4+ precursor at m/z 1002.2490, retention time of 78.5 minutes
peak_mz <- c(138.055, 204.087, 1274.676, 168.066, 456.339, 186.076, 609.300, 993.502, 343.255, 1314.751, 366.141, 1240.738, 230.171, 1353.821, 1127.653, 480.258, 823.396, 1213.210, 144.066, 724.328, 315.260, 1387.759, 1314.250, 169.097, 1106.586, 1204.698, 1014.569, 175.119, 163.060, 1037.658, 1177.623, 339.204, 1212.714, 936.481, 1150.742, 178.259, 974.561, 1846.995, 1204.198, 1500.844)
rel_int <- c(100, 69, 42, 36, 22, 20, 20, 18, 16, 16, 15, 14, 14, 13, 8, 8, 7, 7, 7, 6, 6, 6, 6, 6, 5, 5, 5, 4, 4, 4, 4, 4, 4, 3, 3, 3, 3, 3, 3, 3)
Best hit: (tmt)-ILPN(HexNAc3Hex6)GSLLLPAIGIVDEGTFR
Estimated probability: 90%
Competing matches: none
Modified residues: a TMT 6/10/11-plex tag on the N-terminus and an N-glycan of composition HexNAc3Hex6 on N4
Chemical formula: C169[13C]4H286N29[15N]O76
Monoisotopic mass: 4004.9541 Da
Precursor neutral mass: 4004.967 Da
Stretches of unproven order: P3-L7, G18-F20
Assignments:
ox HexNAc fragment 138.055
ox HexNAc fragment 144.066
ox HexNAc-2H2O 168.066
internal PA 169.097
y1 175.119
ox HexNAc-H2O 186.076
ox HexNAc 204.087
whole tag 230.171
a1 315.260
internal PAIG 339.204
b1 343.255
ox HexHexNAc 366.141
b2 456.339
y4 480.258
y5 609.300
y6 724.328
y7 823.396
y8 936.481
y9 993.502
b8 1037.658
y10 1106.586
b9 1150.742
y11 1177.623
Y0^2 1212.714
Y0^2+i 1213.210
y12 1274.676
Y1^2 1314.250
Y1^2+i 1314.751
y13 1387.759
y14 1500.844

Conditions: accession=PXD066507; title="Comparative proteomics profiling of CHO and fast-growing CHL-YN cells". The sample originates from Cricetulus griseus. Conditions of this sample: tmt channels: CHO-K1-IgG cells, CHL-YN-IgG cells, lung tissue (triplicates); fraction: 24. Digested with trypsin. Which instrument and fragmentation? Orbitrap Fusion Lumos and HCD.